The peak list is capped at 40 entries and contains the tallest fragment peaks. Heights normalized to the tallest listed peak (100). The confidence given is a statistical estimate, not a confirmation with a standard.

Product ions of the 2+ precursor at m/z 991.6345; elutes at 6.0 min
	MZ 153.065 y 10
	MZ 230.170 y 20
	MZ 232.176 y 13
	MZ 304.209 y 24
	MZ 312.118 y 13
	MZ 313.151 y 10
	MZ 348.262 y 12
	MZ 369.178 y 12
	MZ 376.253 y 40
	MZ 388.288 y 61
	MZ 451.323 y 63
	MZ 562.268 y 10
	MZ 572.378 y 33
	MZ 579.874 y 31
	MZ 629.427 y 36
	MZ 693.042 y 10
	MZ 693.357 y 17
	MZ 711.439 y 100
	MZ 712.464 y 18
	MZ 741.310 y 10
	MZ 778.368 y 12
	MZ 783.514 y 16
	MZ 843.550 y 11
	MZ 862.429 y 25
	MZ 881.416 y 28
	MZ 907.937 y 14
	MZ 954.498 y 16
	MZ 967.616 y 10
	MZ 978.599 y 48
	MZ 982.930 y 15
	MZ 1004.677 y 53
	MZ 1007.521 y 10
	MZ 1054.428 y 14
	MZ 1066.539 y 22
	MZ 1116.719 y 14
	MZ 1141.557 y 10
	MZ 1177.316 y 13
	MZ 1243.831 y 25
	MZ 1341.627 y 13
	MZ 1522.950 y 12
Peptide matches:
1. (+304.21)-APVK(+304.21)PGIPYK(+304.21), probability 98%
Modifications: a TMTpro tag on the N-terminus, a TMTpro tag on K4 and a TMTpro tag on K10 | Calculated monoisotopic mass: 1981.2546 Da | Mass error: -0.1 ppm | Share of listed intensity explained: 41% | Backbone bonds with an ion: 6 of 9 | Protein's organism: Homo sapiens | Observed mass: 1981.254 Da
Peak identities: 711.439 y3; 451.323 y1; 1004.677 b4; 978.599 y6; 376.253 b1; 572.378 b3; 579.874 b6²⁺; 348.262 a1

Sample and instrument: The sample originates from Homo sapiens. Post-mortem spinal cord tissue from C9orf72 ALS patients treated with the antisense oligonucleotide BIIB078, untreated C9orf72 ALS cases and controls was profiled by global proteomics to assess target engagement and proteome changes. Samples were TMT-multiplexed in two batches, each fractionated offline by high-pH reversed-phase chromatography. Recorded for this sample: run type: fraction series; material: spinal cord tissue; extract: high-pH reversed-phase peptide fraction; fraction: 43. The digestion used trypsin. Instrument used: Orbitrap Astral. Fragmentation used: HCD.